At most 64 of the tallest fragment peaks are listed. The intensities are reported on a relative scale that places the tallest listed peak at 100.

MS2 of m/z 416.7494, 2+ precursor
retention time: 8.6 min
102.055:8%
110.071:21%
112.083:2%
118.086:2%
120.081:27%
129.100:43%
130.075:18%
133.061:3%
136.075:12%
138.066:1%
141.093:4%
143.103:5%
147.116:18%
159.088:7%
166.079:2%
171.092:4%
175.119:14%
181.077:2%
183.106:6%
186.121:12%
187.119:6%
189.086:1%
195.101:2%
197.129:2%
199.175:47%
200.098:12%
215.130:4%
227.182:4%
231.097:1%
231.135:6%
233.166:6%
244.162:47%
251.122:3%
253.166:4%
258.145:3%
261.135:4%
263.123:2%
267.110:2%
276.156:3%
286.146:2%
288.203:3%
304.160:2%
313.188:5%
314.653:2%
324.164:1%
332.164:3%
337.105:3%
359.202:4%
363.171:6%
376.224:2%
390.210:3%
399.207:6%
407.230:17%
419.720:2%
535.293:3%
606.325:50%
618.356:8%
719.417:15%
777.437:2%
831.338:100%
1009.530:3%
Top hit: LLAQYPK, possible, 50%; else LIAQYPK, possible, 50%
Neutral mass: 831.484 Da
Annotation (best match): imm(Y) 136.075 | y2 244.162 | int. LAQ 313.188 | y3-NH3 390.210 | y3 407.230 | y4 535.293 | y5 606.325 | y6 719.417

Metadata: Protein cleavage by trypsin.